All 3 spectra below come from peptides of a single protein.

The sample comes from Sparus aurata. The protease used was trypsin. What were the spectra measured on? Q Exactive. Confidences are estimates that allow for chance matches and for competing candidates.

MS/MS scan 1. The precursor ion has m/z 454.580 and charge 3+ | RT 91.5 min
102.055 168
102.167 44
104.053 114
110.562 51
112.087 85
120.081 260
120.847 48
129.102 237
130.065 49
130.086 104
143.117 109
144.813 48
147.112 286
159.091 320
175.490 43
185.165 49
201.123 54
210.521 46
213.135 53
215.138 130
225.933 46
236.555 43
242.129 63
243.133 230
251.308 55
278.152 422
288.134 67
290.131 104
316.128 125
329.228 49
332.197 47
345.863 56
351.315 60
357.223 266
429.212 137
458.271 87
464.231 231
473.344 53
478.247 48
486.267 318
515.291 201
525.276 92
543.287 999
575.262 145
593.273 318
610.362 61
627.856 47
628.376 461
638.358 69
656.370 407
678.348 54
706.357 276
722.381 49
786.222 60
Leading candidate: RTVEGIIEWMK
Match probability: 99%
Runners-up: none
Peak identities:
- 102.06: immonium E
- 104.05: immonium M
- 112.09: immonium R-NH3
- 129.10: y1-H2O
- 130.09: y1-NH3
- 147.11: y1
- 159.09: immonium W
- 201.12: internal TV
- 215.14: internal IE-CO
- 243.13: internal IE
- 278.15: y2
- 288.13: y4-H2O 2+
- 316.13: internal EW
- 329.23: a3
- 357.22: b3
- 429.21: internal IEW
- 458.27: a4
- 464.23: y3
- 486.27: b4
- 515.29: a5
- 525.28: b5-H2O
- 543.29: b5
- 575.26: y4-H2O
- 593.27: y4
- 628.38: a6
- 638.36: b6-H2O
- 656.37: b6
- 706.36: y5

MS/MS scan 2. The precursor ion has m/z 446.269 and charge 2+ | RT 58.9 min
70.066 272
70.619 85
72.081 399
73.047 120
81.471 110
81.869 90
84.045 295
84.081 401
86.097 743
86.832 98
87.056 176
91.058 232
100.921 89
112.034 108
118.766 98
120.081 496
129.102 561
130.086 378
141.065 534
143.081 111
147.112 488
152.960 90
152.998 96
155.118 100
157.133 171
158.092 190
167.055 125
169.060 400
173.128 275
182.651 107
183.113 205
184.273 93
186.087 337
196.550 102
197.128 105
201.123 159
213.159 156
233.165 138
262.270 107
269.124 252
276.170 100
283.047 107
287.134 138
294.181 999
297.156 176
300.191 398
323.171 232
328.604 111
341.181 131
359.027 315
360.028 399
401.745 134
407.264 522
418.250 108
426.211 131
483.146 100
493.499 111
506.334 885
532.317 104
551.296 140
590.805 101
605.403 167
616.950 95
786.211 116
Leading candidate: ANTVVLFK
Match probability: 99%
Runners-up: none
Peak identities:
- 72.08: immonium V
- 84.08: immonium K-NH3
- 86.10: immonium L/I
- 87.06: immonium N
- 120.08: immonium F
- 129.10: y1-H2O
- 130.09: y1-NH3
- 147.11: y1
- 158.09: a2
- 169.06: b2-NH3
- 173.13: internal TV-CO
- 183.11: internal TV-H2O
- 186.09: b2
- 201.12: internal TV
- 213.16: internal VL
- 269.12: b3-H2O
- 276.17: y2-H2O
- 287.13: b3
- 294.18: y2
- 300.19: internal TVV
- 401.75: y7-H2O 2+
- 407.26: y3
- 506.33: y4
- 605.40: y5

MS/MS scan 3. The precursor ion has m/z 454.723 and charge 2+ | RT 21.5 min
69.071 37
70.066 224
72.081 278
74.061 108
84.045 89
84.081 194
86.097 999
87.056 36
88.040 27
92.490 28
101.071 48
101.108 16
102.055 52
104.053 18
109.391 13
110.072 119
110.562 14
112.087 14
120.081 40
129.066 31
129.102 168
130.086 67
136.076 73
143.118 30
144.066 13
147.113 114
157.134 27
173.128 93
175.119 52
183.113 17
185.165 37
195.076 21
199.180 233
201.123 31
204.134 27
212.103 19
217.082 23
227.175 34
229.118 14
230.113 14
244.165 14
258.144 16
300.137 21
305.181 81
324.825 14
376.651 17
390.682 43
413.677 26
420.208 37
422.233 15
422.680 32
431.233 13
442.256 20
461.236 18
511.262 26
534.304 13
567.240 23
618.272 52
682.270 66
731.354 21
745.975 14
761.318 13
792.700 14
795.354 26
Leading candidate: IIDM[+15.9949]DTGK
Match probability: 99%
Runners-up: none
Peak identities:
- 74.06: immonium T
- 84.08: immonium K-NH3
- 86.10: immonium L/I
- 88.04: immonium D
- 101.11: immonium K
- 104.05: immonium M
- 129.10: y1-H2O
- 130.09: y1-NH3
- 147.11: y1
- 199.18: a2
- 201.12: internal ID-CO
- 204.13: y2
- 217.08: internal DT
- 227.18: b2
- 229.12: internal ID
- 305.18: y3
- 420.21: y4
- 567.24: y5
- 618.27: y6-CH4SO
- 682.27: y6
- 731.35: y7-CH4SO
- 795.35: y7

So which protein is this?
Protein disulfide-isomerase (LOC115582785, A0A671XCS0).

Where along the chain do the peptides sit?
RTVEGIIEWMK (167-177), ANTVVLFK (236-243), IIDMDTGK (355-362).

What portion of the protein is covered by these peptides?
Coverage by residue: 27 of 605 (4%).